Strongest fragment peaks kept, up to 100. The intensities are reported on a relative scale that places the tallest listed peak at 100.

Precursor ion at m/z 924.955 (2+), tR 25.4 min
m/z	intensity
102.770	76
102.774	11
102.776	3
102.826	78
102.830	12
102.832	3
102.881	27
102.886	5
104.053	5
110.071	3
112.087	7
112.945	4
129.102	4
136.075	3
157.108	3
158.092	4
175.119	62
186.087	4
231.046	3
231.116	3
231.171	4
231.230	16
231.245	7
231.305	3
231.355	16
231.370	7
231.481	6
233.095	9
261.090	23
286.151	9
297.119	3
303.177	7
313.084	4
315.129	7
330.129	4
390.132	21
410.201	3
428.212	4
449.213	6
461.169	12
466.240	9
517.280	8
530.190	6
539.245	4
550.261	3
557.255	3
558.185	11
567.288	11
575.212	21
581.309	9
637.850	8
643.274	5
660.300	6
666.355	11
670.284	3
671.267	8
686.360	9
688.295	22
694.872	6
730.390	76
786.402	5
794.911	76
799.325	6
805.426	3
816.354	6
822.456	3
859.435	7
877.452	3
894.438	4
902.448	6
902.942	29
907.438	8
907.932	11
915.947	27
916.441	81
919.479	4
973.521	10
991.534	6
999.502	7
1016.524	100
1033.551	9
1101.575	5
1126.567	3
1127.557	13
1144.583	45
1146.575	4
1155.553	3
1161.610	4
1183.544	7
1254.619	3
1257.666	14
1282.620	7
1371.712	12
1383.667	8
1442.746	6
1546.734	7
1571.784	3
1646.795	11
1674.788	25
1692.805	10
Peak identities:
104.053,imm M
112.087,imm R-NH3
136.075,imm Y
157.108,y1-H2O
158.092,y1-NH3
175.119,y1
186.087,internal AN
233.095,a2
261.090,b2
286.151,y2-NH3
297.119,internal EAN-H2O
303.177,y2
315.129,internal EAN
330.129,internal EEA
390.132,b3
428.212,internal EANI
449.213,y3-NH3
461.169,b4
466.240,y3
517.280,y8(2+)
550.261,y4-NH3
558.185,b5-NH3
567.288,y4
575.212,b5
581.309,y9(2+)
637.850,y10(2+)
660.300,a6
666.355,y5
670.284,b6-H2O
671.267,b6-NH3
686.360,y11-NH3(2+)
688.295,b6
694.872,y11(2+)
730.390,y12(2+)
786.402,y13-NH3(2+)
794.911,y13(2+)
799.325,b7-NH3
805.426,y6-NH3
816.354,b7
822.456,y6
859.435,y14(2+)
915.947,prec-H2O(2+)
916.441,prec-NH3(2+)
919.479,y7-NH3
1016.524,y8-NH3
1033.551,y8
1144.583,y9-NH3
1155.553,a10
1161.610,y9
1183.544,b10
1254.619,a11
1257.666,y10-NH3
1282.620,b11
1371.712,y11-NH3
1383.667,b12
1442.746,y12-NH3
1546.734,b13
1571.784,y13-NH3
1646.795,a14
1674.788,b14
Best candidate: MEEANIQPNRVTYQR
Confidence in the match: confident, 99%
Lower-ranked matches: none close
Modified residues: none; Monoisotopic mass: 1847.8948 Da; Backbone bonds with an ion: 13 of 14; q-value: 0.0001; Species: Homo sapiens; Neutral mass: 1847.895 Da; Stretches of unproven order: P8-N9

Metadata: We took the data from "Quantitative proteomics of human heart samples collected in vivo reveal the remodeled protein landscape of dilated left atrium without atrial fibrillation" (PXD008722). The analysed material came from Homo sapiens. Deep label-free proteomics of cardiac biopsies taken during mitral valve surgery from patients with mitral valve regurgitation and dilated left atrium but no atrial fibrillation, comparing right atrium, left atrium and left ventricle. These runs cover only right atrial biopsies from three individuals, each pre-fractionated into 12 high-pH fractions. Conditions of this sample: material: right atrium biopsy; clinical group: mitral valve regurgitation; fraction: 3. Protein digestion was performed with trypsin. MS2 spectra: HCD, acquired on Q Exactive.